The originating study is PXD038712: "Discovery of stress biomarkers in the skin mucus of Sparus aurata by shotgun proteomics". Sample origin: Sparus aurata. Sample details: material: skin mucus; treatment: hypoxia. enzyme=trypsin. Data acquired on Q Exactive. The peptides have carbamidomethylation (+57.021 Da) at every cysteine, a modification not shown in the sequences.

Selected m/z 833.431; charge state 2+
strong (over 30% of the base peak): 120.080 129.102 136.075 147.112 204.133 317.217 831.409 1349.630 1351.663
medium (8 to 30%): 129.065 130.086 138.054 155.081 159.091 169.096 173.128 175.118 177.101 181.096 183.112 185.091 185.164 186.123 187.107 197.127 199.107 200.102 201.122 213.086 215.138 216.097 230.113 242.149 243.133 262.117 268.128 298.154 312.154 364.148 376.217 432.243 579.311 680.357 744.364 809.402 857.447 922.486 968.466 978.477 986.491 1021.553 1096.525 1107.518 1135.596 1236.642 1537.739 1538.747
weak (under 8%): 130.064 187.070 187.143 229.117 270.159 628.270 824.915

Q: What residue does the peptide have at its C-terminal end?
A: Lysine (K).

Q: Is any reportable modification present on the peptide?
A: The answer is no.

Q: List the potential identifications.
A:
#1 KWDTNVIETFDIGK (almost certain, 99%)

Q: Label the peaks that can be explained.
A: 147.112 = y1; 204.133 = y2; 317.217 = y3; 432.243 = y4; 579.311 = y5; 680.357 = y6; 809.402 = y7; 922.486 = y8; 1021.553 = y9; 1135.596 = y10; 1236.642 = y11; 1351.663 = y12; 1537.739 = y13; 744.364 = b6; 857.447 = b7; 986.491 = b8; 1349.630 = b11; 129.102 = y1-H2O; 130.086 = y1-NH3; 186.123 = y2-H2O; 187.107 = y2-NH3; 298.154 = b2-NH3; 628.270 = b5-NH3; 824.915 = parent-NH3++; 201.122 = internal DI-CO; 215.138 = internal IE-CO; 216.097 = internal TN; 229.117 = internal DI; 243.133 = internal IE; 364.148 = internal TFD; 120.080 = immonium F; 159.091 = immonium W; 1538.747 = y13 13C

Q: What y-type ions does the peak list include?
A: y1, y2, y3, y4, y5, y6, y7, y8, y9, y10, y11, y12 and y13.

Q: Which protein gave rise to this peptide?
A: START domain-containing protein 10 (STARD10, A0A671VT45), residues 143 to 156.